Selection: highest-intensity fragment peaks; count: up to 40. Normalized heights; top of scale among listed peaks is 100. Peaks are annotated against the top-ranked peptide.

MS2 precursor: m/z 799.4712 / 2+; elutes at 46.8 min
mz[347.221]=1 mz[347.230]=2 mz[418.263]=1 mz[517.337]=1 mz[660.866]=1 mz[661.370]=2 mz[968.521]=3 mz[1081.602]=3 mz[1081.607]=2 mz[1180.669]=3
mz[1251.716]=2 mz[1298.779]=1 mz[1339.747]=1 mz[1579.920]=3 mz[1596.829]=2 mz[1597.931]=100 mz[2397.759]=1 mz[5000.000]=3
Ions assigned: y3 (347.230), y4 (418.263), y5 (517.337), b13-18^2 (660.866), b13-17^2 (661.370), b9 (968.521), b10 (1081.602), b11 (1180.669), b12 (1251.716), y12 (1298.779), precursor (1597.931)
Suggested sequence: LADRPSSQLLVASLK (0.90)
PTMs: none
Chemical formula: C70H124N20O22
Calculated mass: 1596.9199 Da
Error: +5.0 ppm
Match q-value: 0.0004
Order not fixed by the main ion series: L1-D3, R4-L9, S13-K15

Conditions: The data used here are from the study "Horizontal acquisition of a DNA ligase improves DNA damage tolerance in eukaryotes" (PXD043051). This one is from Adineta vaga. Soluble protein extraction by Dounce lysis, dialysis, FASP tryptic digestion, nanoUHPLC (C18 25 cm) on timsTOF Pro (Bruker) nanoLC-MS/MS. Sample details: material: whole animal soluble protein extract. For digestion, trypsin was used. Mass spectrometer used: timsTOF Pro.